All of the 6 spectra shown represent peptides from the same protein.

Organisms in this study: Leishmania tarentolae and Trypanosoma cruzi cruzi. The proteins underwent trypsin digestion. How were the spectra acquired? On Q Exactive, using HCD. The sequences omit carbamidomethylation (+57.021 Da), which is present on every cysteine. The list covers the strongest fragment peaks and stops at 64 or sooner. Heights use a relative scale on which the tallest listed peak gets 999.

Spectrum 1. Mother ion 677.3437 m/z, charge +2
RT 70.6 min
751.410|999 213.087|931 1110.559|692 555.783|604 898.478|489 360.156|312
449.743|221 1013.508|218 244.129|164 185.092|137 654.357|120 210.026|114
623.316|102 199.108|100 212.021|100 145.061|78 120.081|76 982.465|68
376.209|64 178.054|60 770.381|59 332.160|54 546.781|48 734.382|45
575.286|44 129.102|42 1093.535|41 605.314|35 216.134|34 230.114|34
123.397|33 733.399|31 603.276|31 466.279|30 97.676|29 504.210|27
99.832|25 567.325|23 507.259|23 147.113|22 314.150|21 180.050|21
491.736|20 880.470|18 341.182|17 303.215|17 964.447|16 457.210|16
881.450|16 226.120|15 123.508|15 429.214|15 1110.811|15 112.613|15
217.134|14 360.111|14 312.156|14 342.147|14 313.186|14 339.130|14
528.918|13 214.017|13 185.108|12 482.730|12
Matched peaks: immonium F 120.081, y1-H2O 129.102, b2 145.061, y1 147.113, PS internal 185.092, PD internal 213.087, a3 216.134, b3-H2O 226.120, b3 244.129, y2 303.215, VPD internal 312.156, a4 313.186, FPS-H2O internal 314.150, FPS internal 332.160, b4 341.182, PDF internal 360.156, y6++ 376.209, y7++ 449.743, PDFP internal 457.210, y3 466.279, y8++ 507.259, y9-H2O++ 546.781, y9++ 555.783, y4 567.325, a6 575.286, b6 603.276, y10++ 605.314, y5 654.357, y6-H2O 733.399, y6-NH3 734.382, y6 751.410, y7-H2O 880.470, y7-NH3 881.450, y7 898.478, y8 1013.508, y9-NH3 1093.535, y9 1110.559
Interpretation: SGVPDFPSTYRK, confident

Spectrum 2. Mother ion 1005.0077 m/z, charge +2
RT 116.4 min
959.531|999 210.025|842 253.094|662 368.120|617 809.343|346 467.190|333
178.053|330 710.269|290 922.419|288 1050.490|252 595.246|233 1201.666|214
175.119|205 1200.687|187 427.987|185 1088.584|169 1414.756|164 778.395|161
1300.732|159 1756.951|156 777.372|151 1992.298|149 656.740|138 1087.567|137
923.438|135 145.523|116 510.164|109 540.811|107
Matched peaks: y1 175.119, b2 253.094, b3 368.120, b4 467.190, b5 595.246, b6 710.269, b14-NH3++ 777.372, b7 809.343, b8 922.419, y8 959.531, b9 1050.490, y10 1200.687, y12 1414.756, y15 1756.951
Interpretation: DHDVQDVLQPPNLVTYR, confident

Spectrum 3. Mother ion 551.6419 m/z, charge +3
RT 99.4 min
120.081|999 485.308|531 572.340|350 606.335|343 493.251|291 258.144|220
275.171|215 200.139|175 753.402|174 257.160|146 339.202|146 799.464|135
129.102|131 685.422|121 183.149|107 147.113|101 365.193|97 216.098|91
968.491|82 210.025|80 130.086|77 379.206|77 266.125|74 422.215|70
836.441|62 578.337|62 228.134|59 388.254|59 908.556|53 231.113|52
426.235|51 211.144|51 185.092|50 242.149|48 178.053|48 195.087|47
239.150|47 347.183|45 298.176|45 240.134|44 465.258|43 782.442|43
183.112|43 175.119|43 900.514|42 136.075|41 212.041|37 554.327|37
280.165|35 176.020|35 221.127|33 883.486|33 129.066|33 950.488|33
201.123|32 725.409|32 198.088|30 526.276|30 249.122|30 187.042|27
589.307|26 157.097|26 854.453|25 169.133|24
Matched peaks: immonium F 120.081, GA internal 129.066, y1-H2O 129.102, y1-NH3 130.086, y1 147.113, SP-CO internal 157.097, LS-H2O internal 183.112, PI-CO internal 183.149, SP internal 185.092, HG internal 195.087, TN-H2O internal 198.088, a2 200.139, LS internal 201.123, PI internal 211.144, TN internal 216.098, FT-CO internal 221.127, b2 228.134, FT-H2O internal 231.113, IQ internal 242.149, FT internal 249.122, y2-H2O 257.160, y2-NH3 258.144, HGA internal 266.125, y2 275.171, LSP-H2O internal 280.165, LSP internal 298.176, PIQ internal 339.202, b3-H2O 347.183, b3 365.193, IHGA internal 379.206, y3 388.254, b4 422.215, SPIQ internal 426.235, a5 465.258, y4 485.308, b5 493.251, y5-H2O 554.327, y5 572.340, a6 578.337, b6-NH3 589.307, b6 606.335, y6 685.422, a7 725.409, b7 753.402, y7-NH3 782.442, y7 799.464, b8-H2O 836.441, b8 854.453, y8-NH3 883.486, y8 900.514, b9-H2O 950.488, b9 968.491
Interpretation: NIHGAIFTNLSPIQK, confident

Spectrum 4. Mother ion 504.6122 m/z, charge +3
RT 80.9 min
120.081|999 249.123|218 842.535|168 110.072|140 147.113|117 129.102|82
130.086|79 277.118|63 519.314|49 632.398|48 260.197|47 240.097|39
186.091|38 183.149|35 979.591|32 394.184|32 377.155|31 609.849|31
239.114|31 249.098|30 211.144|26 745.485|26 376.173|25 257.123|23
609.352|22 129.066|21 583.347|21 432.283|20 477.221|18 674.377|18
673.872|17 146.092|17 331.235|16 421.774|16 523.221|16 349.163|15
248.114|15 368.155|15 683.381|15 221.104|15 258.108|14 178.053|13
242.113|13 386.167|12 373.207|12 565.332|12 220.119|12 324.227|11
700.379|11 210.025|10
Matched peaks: immonium H 110.072, immonium F 120.081, y1-H2O 129.102, y1-NH3 130.086, y1 147.113, PL-CO internal 183.149, PL internal 211.144, EQ-H2O internal 240.097, a2 249.123, QQ internal 257.123, EQ internal 258.108, y2 260.197, b2 277.118, PLL internal 324.227, y3 331.235, EQQ-H2O internal 368.155, LSTA internal 373.207, EQQ internal 386.167, QQH internal 394.184, y8++ 421.774, y4 432.283, y5 519.314, PLLSTA internal 583.347, y11-H2O++ 609.352, y11-NH3++ 609.849, y6 632.398, y12-H2O++ 673.872, y12-H2O++ M+1 674.377, y7 745.485, y8 842.535, y9 979.591
Interpretation: FEQQHPLLSTALK, confident

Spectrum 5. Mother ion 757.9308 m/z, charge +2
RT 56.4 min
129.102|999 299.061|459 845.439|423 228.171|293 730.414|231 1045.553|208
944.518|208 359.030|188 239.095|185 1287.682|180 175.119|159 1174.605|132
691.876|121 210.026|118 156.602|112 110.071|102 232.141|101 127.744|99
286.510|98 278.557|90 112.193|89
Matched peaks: y1 175.119, b2 228.171, y2 232.141, y7 730.414, y8 845.439, y9 944.518, y10 1045.553, y11 1174.605, y12 1287.682
Interpretation: VKIETVDGDVVKGR, confident

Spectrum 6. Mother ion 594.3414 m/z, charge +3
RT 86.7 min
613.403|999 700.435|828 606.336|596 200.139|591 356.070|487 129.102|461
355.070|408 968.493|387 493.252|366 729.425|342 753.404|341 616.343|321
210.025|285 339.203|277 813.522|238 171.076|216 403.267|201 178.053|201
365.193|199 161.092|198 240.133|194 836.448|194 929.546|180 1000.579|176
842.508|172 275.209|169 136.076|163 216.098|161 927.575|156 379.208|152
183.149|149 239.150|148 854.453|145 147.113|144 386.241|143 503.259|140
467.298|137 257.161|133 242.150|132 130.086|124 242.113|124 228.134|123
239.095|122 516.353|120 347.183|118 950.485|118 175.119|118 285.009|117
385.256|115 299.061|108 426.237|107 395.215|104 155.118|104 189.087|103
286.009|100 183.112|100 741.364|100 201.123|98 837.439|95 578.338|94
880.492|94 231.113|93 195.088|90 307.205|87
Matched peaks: y1-H2O 129.102, y1-NH3 130.086, y1 147.113, LS-H2O internal 183.112, HG internal 195.088, a2 200.139, LS internal 201.123, TN internal 216.098, b2 228.134, IQ internal 242.150, QK internal 257.161, y2 275.209, y5++ 307.205, PIQ internal 339.203, b3-H2O 347.183, b3 365.193, IHGA internal 379.208, y3-H2O 385.256, y3-NH3 386.241, y3 403.267, SPIQ internal 426.237, PIQK internal 467.298, b5 493.252, y4 516.353, a6 578.338, b6 606.336, y5 613.403, y6 700.435, b7 753.404, y7 813.522, b8-H2O 836.448, b8 854.453, b9-H2O 950.485, b9 968.493
Interpretation: NIHGAIFTNLSPIQKK, confident
Probable co-eluting peptide: TSASLLLQEAR, 2+, precursor 594.83. Ions: y1 175.119, b2 189.087, y4 503.259, y5 616.343, y6 729.425, y7 842.508, y8 929.546, y9 1000.579

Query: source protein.
Uncharacterized protein (LtaPh_2005600, A0A640KEI6, Leishmania tarentolae).

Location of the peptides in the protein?
VKIETVDGDVVKGR (37-50), NIHGAIFTNLSPIQK (98-112), NIHGAIFTNLSPIQKK (98-113), FEQQHPLLSTALK (132-144), DHDVQDVLQPPNLVTYR (280-296), SGVPDFPSTYRK (401-412).

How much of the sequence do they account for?
Sequence coverage: 72/429 residues, 17%.